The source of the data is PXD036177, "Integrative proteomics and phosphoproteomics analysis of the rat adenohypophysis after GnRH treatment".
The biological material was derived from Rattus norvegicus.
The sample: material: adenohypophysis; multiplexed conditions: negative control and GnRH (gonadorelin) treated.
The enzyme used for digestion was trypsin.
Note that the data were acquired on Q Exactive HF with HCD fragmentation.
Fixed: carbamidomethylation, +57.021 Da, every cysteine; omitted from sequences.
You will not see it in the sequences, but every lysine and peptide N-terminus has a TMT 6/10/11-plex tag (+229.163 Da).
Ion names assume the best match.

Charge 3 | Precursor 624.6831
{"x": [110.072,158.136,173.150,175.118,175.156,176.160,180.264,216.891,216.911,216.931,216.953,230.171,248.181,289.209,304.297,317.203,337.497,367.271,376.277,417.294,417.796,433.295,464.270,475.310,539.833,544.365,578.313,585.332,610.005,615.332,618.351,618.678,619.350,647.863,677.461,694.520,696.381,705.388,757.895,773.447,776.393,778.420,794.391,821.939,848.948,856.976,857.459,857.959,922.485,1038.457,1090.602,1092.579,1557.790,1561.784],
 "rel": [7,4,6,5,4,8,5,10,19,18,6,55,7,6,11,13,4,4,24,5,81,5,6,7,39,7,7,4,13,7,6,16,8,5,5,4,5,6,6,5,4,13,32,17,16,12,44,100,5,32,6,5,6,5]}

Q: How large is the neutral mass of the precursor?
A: The calculation (m/z − 1.00728) × 3 returns 1871.027 Da.

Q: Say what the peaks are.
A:
- y1, 376.277
- y2++, 367.271
- y3++, 417.796
- y4++, 475.310
- y5++, 539.833
- y7++, 647.863
- y9++, 778.420
- b1, 317.203
- b2, 464.270
- b3, 578.313
- b5, 794.391
- b7, 1038.457
- y8-NH3++, 696.381
- b5-H2O, 776.393
- a1, 289.209
- precursor-H2O+++, 618.678
- tag ion, 230.171

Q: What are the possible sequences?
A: SFNTDEDTKK [99%]

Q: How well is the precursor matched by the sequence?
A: Calculated m/z: 624.6821; error: +1.6 ppm.

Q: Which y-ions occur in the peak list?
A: y1, y2, y3, y4, y5, y7 and y9.